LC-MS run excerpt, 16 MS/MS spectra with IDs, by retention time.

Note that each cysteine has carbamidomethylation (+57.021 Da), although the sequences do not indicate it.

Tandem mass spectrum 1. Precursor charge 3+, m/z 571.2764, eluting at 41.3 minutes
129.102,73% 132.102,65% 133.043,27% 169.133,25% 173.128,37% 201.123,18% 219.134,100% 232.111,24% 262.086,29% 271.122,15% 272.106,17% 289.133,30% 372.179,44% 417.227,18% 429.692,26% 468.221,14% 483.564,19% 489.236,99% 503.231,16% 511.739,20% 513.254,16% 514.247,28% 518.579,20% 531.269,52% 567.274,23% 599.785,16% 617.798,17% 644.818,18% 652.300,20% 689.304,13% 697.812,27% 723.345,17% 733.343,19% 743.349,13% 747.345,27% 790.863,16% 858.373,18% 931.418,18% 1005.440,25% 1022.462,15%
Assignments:
| m/z | ion |
|---|---|
| 132.102 | y1 +L |
| 219.134 | y2 +S |
| 289.133 | b2 +CK |
| 417.227 | b3 +K |
| 531.269 | b4 +N |
| 743.349 | b6 +PD |
| 372.179 | b6^2 |
| 858.373 | b7 +D |
| 429.692 | b7^2 |
| 1005.440 | b8 +F |
| 503.231 | b8^2 |
| 567.274 | b9^2 +K |
| 617.798 | b10^2 +T |
| 697.812 | b11^2 +C |
| 747.345 | b12^2 +V |
| 790.863 | b13^2 +S |
| 201.123 | y2-H2O |
| 271.122 | b2-H2O |
| 272.106 | b2-NH3 |
| 514.247 | b4-NH3 |
| 689.304 | b11-NH3^2 |
| 133.043 | a1 |
| 262.086 | TC internal |
Likeliest peptide: CKKNPDDFKTCVSL
Probability: 99%
Runners-up: n/a
Intensity explained: 58%
Backbone bonds with an ion: 11 of 13

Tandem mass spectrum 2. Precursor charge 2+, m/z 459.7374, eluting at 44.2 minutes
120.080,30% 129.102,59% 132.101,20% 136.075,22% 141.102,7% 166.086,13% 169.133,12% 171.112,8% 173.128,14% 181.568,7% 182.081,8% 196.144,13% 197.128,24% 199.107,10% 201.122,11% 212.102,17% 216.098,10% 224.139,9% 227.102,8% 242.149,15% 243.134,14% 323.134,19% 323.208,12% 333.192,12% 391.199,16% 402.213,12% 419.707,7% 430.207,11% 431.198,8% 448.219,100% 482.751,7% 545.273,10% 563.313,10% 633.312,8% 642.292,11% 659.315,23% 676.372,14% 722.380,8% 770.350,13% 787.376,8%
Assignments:
| m/z | ion |
|---|---|
| 132.101 | y1 +L |
| 333.192 | b3 +KGF |
| 448.219 | b4 +D |
| 545.273 | b5 +P |
| 659.315 | b6 +N |
| 787.376 | b7 +Q |
| 242.149 | y2-H2O |
| 243.134 | y2-NH3 |
| 430.207 | b4-H2O |
| 216.098 | b4-NH3^2 |
| 642.292 | b6-NH3 |
| 770.350 | b7-NH3 |
| 212.102 | PN internal |
| 120.080 | immonium F |
Likeliest peptide: KGFDPNQL
Probability: 99%
Runners-up: n/a
Intensity explained: 46%
Backbone bonds with an ion: 5 of 7

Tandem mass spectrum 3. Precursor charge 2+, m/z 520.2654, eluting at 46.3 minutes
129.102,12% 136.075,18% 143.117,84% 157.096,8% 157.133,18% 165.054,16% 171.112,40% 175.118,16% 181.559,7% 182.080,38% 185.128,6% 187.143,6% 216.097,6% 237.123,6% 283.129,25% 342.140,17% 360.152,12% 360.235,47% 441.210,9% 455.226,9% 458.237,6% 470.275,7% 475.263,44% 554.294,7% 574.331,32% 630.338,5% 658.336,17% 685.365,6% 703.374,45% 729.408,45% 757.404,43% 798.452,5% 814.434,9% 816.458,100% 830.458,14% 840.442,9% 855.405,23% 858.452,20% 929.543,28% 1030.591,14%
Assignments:
| m/z | ion |
|---|---|
| 182.080 | y1 +Y |
| 283.129 | y2 +T |
| 855.405 | y7 |
| 185.128 | b2 +AL |
| 470.275 | b4 +ER |
| 658.336 | b6 +MG |
| 757.404 | b7 +V |
| 858.452 | b8 +T |
| 840.442 | b8-H2O |
| 157.133 | a2 |
| 630.338 | a6 |
| 729.408 | a7 |
| 830.458 | a8 |
| 136.075 | immonium Y |
Likeliest peptide: ALERMGVTY
Probability: 99%
Runners-up: n/a
Intensity explained: 33%
Backbone bonds with an ion: 5 of 8

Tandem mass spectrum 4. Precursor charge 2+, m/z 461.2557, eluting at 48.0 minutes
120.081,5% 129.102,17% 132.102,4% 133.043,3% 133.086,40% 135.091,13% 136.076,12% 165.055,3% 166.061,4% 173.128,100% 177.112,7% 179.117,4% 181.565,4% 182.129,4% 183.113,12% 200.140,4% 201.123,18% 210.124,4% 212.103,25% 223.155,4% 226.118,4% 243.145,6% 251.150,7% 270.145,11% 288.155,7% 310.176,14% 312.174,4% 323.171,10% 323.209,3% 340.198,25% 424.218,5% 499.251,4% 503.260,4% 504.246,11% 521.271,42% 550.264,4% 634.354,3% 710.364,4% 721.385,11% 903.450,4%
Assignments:
| m/z | ion |
|---|---|
| 310.176 | y2 +KY |
| 424.218 | y3 +N |
| 521.271 | y4 +P |
| 634.354 | y5 +L |
| 721.385 | y6 +S |
| 201.123 | b2 +SI |
| 288.155 | b3 +S |
| 503.260 | y4-H2O |
| 504.246 | y4-NH3 |
| 183.113 | b2-H2O |
| 270.145 | b3-H2O |
| 173.128 | a2 |
| 212.103 | PN internal |
| 243.145 | NK internal |
| 340.198 | PNK internal |
| 136.076 | immonium Y |
Likeliest peptide: SISLPNKY
Probability: 99%
Runners-up: n/a
Intensity explained: 65%
Backbone bonds with an ion: 5 of 7

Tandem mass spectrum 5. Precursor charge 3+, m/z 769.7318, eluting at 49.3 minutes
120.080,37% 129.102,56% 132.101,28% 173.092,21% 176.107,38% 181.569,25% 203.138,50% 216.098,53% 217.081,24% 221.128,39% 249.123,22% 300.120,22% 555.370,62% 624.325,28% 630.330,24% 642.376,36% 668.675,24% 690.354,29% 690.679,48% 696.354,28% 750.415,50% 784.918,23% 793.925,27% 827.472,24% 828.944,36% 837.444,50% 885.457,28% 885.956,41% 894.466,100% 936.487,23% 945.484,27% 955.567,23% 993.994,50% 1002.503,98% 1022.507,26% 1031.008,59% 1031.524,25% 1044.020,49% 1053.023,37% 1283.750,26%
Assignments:
| m/z | ion |
|---|---|
| 132.101 | y1 +L |
| 203.138 | y2 +A |
| 216.098 | b2 +TN |
| 827.472 | b7 |
| 955.567 | b8 +K |
| 1283.750 | b11 +SLQ |
| 642.376 | b11^2 |
| 750.415 | b13^2 +TD |
| 793.925 | b14^2 +S |
| 837.444 | b15^2 +S |
| 894.466 | b16^2 +N |
| 1002.503 | b18^2 +TD |
| 1053.023 | b19^2 +T |
| 784.918 | b14-H2O^2 |
| 885.457 | b16-H2O^2 |
| 885.956 | b16-NH3^2 |
| 993.994 | b18-NH3^2 |
| 1044.020 | b19-H2O^2 |
| 173.092 | TA internal |
| 217.081 | TD internal |
Likeliest peptide: TNLKDRVKSLQTDSSNTDTAL
Probability: 99%
Runners-up: n/a
Intensity explained: 55%
Backbone bonds with an ion: 11 of 20

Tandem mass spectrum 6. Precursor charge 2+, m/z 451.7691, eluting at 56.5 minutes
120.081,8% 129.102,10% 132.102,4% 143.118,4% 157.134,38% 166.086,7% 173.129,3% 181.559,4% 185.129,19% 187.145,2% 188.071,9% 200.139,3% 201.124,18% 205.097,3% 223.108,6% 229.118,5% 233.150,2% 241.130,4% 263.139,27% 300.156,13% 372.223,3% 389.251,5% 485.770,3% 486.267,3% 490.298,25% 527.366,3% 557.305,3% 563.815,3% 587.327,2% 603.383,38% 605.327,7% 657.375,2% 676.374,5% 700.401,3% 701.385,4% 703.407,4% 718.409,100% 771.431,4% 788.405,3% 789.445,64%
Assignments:
| m/z | ion |
|---|---|
| 132.102 | y1 +L |
| 233.150 | y2 +T |
| 389.251 | y3 +R |
| 490.298 | y4 +T |
| 603.383 | y5 +L |
| 718.409 | y6 +D |
| 789.445 | y7 +A |
| 185.129 | b2 +LA |
| 300.156 | b3 +D |
| 771.431 | b7 |
| 372.223 | y3-NH3 |
| 700.401 | y6-H2O |
| 701.385 | y6-NH3 |
| 157.134 | a2 |
| 201.124 | DL-CO internal |
| 229.118 | DL internal |
| 486.267 | DLTR internal |
Likeliest peptide: LADLTRTL
Probability: 99%
Runners-up: n/a
Intensity explained: 73%
Backbone bonds with an ion: 7 of 7

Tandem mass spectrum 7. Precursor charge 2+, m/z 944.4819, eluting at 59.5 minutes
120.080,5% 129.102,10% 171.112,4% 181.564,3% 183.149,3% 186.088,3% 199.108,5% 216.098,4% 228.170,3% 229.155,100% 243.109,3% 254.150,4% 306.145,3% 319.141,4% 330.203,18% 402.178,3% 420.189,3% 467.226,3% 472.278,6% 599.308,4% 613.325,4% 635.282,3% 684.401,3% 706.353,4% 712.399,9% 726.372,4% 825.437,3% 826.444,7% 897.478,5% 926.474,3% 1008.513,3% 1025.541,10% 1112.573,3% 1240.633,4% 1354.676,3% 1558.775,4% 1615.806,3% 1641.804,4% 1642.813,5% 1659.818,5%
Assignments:
| m/z | ion |
|---|---|
| 229.155 | y2 +PL |
| 330.203 | y3 +T |
| 228.170 | b2 +VK |
| 712.399 | b7 |
| 826.444 | b8 +N |
| 897.478 | b9 +A |
| 1025.541 | b10 +Q |
| 1112.573 | b11 +S |
| 1240.633 | b12 +Q |
| 1354.676 | b13 +N |
| 706.353 | b14^2 +G |
| 1558.775 | b15 +F |
| 1659.818 | b16 +T |
| 1008.513 | b10-NH3 |
| 1641.804 | b16-H2O |
| 684.401 | a7 |
| 171.112 | TP-CO internal |
| 186.088 | AN internal |
| 199.108 | TP internal |
| 216.098 | QS internal |
| 243.109 | QN internal |
| 306.145 | GFT internal |
| 319.141 | NGF internal |
| 420.189 | NGFT internal |
| 120.080 | immonium F |
| 1642.813 | b16-H2O+i |
Likeliest peptide: VKEGANINAQSQNGFTPL
Probability: 99%
Runners-up: n/a
Intensity explained: 80%
Backbone bonds with an ion: 11 of 17

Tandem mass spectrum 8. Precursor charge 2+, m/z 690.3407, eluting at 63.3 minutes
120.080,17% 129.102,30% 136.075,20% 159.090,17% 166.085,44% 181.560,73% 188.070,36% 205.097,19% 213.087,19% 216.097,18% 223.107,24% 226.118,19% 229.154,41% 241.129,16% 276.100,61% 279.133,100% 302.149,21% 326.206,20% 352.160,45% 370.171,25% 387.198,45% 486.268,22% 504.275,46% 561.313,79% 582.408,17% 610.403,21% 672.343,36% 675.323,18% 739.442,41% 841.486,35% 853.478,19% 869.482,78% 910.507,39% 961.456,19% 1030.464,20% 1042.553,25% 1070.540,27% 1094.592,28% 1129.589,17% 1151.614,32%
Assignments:
| m/z | ion |
|---|---|
| 166.085 | y1 +F |
| 223.107 | y2 +G |
| 610.403 | b5 |
| 739.442 | b6 +E |
| 853.478 | b8 +GG |
| 910.507 | b9 +G |
| 1070.540 | b10 +C |
| 205.097 | y2-H2O |
| 582.408 | a5 |
| 120.080 | immonium F |
Likeliest peptide: LRLQVEGGGCSGF
Probability: 99%
Runners-up: n/a
Intensity explained: 20%
Backbone bonds with an ion: 7 of 12

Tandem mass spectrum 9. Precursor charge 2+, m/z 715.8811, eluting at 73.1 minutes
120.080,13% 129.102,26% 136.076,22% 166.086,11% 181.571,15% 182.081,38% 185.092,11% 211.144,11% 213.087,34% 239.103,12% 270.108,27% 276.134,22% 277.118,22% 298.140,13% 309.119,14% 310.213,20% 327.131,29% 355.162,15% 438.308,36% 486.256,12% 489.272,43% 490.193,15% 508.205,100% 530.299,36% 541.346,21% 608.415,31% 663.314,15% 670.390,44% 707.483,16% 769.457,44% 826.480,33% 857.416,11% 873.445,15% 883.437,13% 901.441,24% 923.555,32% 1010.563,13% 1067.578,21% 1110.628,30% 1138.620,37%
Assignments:
| m/z | ion |
|---|---|
| 182.081 | y1 +Y |
| 239.103 | y2 +G |
| 508.205 | y5 +PDG |
| 486.256 | b5 |
| 923.555 | b9 |
| 490.193 | y5-H2O |
| 298.140 | b3-H2O |
| 355.162 | b4-H2O |
| 270.108 | PDG internal |
| 310.213 | PIV internal |
| 327.131 | PDGG internal |
| 438.308 | KPIV internal |
| 136.076 | immonium Y |
Likeliest peptide: ESVGLKPIVPDGGY
Probability: 90%
Runners-up: n/a
Intensity explained: 37%
Backbone bonds with an ion: 4 of 13

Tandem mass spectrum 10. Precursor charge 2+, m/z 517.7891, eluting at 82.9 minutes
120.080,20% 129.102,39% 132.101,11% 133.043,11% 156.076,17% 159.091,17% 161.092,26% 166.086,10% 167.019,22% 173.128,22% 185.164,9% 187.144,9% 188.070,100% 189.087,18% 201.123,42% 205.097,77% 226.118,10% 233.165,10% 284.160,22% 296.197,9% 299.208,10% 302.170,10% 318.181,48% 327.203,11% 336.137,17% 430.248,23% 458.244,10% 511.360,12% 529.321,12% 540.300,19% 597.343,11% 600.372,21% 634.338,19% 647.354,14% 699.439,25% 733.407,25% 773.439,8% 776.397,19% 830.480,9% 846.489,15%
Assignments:
| m/z | ion |
|---|---|
| 205.097 | y1 +W |
| 336.137 | y2 +M |
| 634.338 | y5 +KAV |
| 733.407 | y6 +V |
| 846.489 | y7 +I |
| 189.087 | b2 +TS |
| 302.170 | b3 +I |
| 600.372 | b6 +VKA |
| 699.439 | b7 +V |
| 830.480 | b8 +M |
| 284.160 | b3-H2O |
| 161.092 | a2 |
| 299.208 | VKA internal |
| 430.248 | KAVM internal |
| 159.091 | immonium W |
Likeliest peptide: TSIVKAVMW
Probability: 99%
Runners-up: n/a
Intensity explained: 40%
Backbone bonds with an ion: 6 of 8

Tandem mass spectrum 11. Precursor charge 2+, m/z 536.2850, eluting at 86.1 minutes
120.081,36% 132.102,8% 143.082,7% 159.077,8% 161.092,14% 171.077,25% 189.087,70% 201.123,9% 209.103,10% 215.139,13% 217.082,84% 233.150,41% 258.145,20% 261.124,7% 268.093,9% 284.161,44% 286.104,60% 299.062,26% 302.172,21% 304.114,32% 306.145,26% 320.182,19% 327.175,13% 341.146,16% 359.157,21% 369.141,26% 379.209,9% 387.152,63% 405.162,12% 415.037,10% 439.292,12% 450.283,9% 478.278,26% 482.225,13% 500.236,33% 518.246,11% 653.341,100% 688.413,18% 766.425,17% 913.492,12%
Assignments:
| m/z | ion |
|---|---|
| 653.341 | y5 |
| 327.175 | y5^2 |
| 766.425 | y6 +L |
| 913.492 | y7 +F |
| 159.077 | b2 +SA |
| 306.145 | b3 +F |
| 120.081 | immonium F |
Likeliest peptide: SAFLPARFY
Probability: 90%
Runners-up: n/a
Intensity explained: 21%
Backbone bonds with an ion: 3 of 8

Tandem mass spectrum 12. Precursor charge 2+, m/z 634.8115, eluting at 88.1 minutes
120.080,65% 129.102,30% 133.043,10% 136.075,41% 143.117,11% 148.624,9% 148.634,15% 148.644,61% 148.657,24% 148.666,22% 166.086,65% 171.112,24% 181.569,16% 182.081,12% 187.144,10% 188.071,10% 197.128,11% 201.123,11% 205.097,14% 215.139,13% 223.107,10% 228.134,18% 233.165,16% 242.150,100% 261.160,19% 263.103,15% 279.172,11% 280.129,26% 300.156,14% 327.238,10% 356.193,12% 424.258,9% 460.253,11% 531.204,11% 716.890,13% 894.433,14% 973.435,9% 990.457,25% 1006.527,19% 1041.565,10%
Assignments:
| m/z | ion |
|---|---|
| 166.086 | y1 +F |
| 279.172 | y2 +I |
| 261.160 | b2 +FL |
| 460.253 | b4 +AQ |
| 990.457 | b9 |
| 973.435 | b9-NH3 |
| 233.165 | a2 |
| 120.080 | immonium F |
Likeliest peptide: FLAQTEQGDIF
Probability: 90%
Runners-up: n/a
Intensity explained: 26%
Backbone bonds with an ion: 4 of 10

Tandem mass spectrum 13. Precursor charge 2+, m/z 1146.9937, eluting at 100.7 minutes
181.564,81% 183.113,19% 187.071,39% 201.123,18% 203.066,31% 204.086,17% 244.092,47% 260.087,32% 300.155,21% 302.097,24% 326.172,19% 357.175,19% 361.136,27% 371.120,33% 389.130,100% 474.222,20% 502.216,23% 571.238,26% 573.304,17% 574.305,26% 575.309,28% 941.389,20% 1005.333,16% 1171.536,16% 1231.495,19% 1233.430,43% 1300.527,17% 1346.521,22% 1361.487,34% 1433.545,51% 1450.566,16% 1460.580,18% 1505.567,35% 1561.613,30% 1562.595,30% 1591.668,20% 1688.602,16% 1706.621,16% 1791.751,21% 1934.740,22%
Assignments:
| m/z | ion |
|---|---|
| 1171.536 | y11 |
| 1591.668 | y14 +CME |
| 1791.751 | y16 +SI |
| 203.066 | b2 +SD |
| 260.087 | b3 +G |
| 389.130 | b4 +E |
| 502.216 | b5 +I |
| 1505.567 | b13 |
| 1562.595 | b14 +G |
| 1706.621 | b16 +GS |
| 1934.740 | b18 +LD |
| 371.120 | b4-H2O |
| 571.238 | b6-H2O |
| 1688.602 | b16-H2O |
| 361.136 | a4 |
| 474.222 | a5 |
| 300.155 | GEI internal |
| 302.097 | DGE internal |
| 357.175 | LDQ internal |
Likeliest peptide: SDGEISICMEHMDGGSLDQVL
Probability: 99%
Runners-up: n/a
Intensity explained: 47%
Backbone bonds with an ion: 10 of 20

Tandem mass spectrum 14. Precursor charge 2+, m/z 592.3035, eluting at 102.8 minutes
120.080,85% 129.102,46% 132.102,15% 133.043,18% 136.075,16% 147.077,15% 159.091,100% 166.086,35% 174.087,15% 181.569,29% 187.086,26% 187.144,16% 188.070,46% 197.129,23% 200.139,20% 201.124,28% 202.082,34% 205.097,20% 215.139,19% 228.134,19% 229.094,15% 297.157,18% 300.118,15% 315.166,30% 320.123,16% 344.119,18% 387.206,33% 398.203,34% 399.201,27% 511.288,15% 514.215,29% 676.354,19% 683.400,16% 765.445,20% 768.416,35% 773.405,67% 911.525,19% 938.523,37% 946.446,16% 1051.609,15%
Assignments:
| m/z | ion |
|---|---|
| 132.102 | y1 +L |
| 676.354 | y6 |
| 773.405 | y7 +P |
| 387.206 | y7^2 |
| 197.129 | a2 |
| 300.118 | PSD internal |
| 514.215 | PSDVD internal |
| 159.091 | immonium W |
Likeliest peptide: (pyro)-QLWPSDVDKL
Probability: 90%
Runners-up: n/a
Intensity explained: 27%
Backbone bonds with an ion: 3 of 9

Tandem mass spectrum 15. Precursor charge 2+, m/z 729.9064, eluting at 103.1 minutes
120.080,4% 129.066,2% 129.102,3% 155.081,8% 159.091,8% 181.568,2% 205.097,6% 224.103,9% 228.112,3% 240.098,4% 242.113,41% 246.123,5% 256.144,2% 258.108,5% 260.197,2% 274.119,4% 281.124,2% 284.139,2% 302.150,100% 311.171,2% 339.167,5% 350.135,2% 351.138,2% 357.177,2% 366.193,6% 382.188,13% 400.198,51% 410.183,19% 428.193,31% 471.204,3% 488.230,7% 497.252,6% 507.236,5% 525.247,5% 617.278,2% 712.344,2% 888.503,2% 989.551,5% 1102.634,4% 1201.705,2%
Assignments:
| m/z | ion |
|---|---|
| 260.197 | y2 +KL |
| 888.503 | y8 |
| 989.551 | y9 +T |
| 1102.634 | y10 +L |
| 1201.705 | y11 +V |
| 258.108 | b2 +EQ |
| 357.177 | b3 +V |
| 240.098 | b2-H2O |
| 339.167 | b3-H2O |
Likeliest peptide: EQVLTDITDAIKL
Probability: 90%
Runners-up: n/a
Intensity explained: 8%
Backbone bonds with an ion: 5 of 12

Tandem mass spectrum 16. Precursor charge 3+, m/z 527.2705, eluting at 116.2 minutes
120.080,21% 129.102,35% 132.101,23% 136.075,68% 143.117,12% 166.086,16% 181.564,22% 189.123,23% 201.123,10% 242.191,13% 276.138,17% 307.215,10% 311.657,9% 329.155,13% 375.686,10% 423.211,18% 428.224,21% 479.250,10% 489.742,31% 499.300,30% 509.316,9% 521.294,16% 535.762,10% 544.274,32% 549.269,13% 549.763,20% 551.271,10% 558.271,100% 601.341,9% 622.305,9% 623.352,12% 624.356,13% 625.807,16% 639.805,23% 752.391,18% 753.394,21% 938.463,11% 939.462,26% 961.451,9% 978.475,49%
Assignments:
| m/z | ion |
|---|---|
| 132.101 | y1 +L |
| 189.123 | y2 +G |
| 423.211 | b3 +ERH |
| 551.271 | b4 +Q |
| 276.138 | b4^2 |
| 622.305 | b5 +A |
| 311.657 | b5^2 |
| 375.686 | b6^2 +Q |
| 978.475 | b8 +ID |
| 489.742 | b8^2 |
| 558.271 | b9^2 +H |
| 639.805 | b10^2 +Y |
| 961.451 | b8-NH3 |
| 549.269 | b9-H2O^2 |
| 549.763 | b9-NH3^2 |
| 136.075 | immonium Y |
Likeliest peptide: ERHQAQIDHYLGL
Probability: 99%
Runners-up: n/a
Intensity explained: 52%
Backbone bonds with an ion: 9 of 12

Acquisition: The sample derives from Homo sapiens. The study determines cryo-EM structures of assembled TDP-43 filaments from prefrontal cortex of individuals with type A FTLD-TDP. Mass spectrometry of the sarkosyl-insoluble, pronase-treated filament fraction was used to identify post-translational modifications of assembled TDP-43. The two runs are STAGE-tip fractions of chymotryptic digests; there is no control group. Sarkosyl-insoluble, pronase-treated TDP-43 filaments dissolved in HFIP, reduced, alkylated, chymotrypsin-digested, STAGE-tip fractionated; nanoLC C18 (HSS T3) on Orbitrap Eclipse, DDA HCD MS2. The protein sample was treated with chymotrypsin for digestion. Mass spectrometer Orbitrap Eclipse, fragmentation HCD.